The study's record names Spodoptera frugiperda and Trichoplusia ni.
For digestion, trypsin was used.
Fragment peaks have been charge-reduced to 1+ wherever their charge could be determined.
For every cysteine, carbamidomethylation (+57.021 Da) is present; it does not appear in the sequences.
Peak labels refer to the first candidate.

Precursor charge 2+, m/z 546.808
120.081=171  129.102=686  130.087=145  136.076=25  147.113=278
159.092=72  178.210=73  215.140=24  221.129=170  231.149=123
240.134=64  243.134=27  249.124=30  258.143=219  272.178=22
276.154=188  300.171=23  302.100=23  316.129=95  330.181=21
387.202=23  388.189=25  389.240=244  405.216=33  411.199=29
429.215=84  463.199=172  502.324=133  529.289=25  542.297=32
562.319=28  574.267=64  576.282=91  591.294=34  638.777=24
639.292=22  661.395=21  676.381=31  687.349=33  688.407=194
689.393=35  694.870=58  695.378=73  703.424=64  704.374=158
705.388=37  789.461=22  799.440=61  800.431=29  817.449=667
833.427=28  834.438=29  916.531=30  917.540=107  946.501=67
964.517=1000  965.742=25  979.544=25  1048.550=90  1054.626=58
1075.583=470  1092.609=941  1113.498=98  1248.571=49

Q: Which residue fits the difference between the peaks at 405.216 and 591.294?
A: The step is 186.078; tryptophan (W) has residue mass 186.079 and matches it.

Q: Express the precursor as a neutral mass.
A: Mass (neutral) 1091.601 Da, computed as (m/z − 1.00728) × 2.

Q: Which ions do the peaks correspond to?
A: 147.11 -> y(1) +K; 276.15 -> y(2) +E; 389.24 -> y(3) +L; 502.32 -> y(4) +I; 688.41 -> y(5) +W; 964.52 -> y(7) +FE; 405.22 -> b(3) +KFE; 591.29 -> b(4) +W; 704.37 -> b(5) +I; 817.45 -> b(6) +L; 946.50 -> b(7) +E; 129.10 -> y(1)-H2O; 130.09 -> y(1)-NH3; 258.14 -> y(2)-H2O; 387.20 -> b(3)-H2O; 388.19 -> b(3)-NH3; 574.27 -> b(4)-NH3; 687.35 -> b(5)-NH3; 799.44 -> b(6)-H2O; 800.43 -> b(6)-NH3; 676.38 -> a(5); 789.46 -> a(6); 1092.61 -> parent; 215.14 -> internal-LE-CO; 243.13 -> internal-LE; 272.18 -> internal-WI-CO; 300.17 -> internal-WI; 316.13 -> internal-EW; 429.22 -> internal-EWI; 463.20 -> internal-FEW; 542.30 -> internal-EWIL; 576.28 -> internal-FEWI; 120.08 -> imm(F); 159.09 -> imm(W)

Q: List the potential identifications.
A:
  KFEWILEK - 0.90
  KFEWLLEK - 0.05
I/L variants: identical fragment masses.